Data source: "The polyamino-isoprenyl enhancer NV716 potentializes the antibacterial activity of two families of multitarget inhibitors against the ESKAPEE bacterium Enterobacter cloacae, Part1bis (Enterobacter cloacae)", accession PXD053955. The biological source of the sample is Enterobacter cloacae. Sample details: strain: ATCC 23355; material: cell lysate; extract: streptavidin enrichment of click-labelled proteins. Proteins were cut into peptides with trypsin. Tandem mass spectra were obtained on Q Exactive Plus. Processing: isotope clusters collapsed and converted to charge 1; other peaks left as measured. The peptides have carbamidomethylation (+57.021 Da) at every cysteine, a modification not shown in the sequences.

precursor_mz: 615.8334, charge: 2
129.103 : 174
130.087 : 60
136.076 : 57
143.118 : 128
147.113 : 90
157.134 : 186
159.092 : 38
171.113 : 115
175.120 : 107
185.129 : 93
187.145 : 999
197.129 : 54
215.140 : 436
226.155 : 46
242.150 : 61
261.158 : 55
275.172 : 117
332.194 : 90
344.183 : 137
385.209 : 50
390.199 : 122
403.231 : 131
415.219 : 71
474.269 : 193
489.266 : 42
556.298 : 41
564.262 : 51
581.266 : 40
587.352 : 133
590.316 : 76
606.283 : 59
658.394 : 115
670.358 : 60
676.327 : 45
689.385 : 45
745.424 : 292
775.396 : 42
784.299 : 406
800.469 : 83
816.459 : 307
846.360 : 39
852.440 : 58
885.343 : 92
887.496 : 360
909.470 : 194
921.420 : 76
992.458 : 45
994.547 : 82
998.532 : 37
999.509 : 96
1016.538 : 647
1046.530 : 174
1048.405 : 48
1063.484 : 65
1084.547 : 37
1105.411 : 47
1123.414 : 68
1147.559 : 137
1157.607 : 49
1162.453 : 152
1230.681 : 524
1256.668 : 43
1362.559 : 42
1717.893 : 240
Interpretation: TLEAASALAAANK
Est. probability: 0.90
Elemental formula: C52H91N15O19; Theoretical neutral mass: 1229.6616 Da; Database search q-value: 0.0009
Fragment annotation:
147.113 y1
261.158 y2
332.194 y3
403.231 y4
474.269 y5
587.352 y6
658.394 y7
745.424 y8
816.459 y9
887.496 y10
1016.538 y11
215.140 b2
344.183 b3
415.219 b4
129.103 y1-18
130.087 y1-17
998.532 y11-18
999.509 y11-17
197.129 b2-18
187.145 a2
1230.681 prec
157.134 int AL-28
185.129 int AL
385.209 int LEAA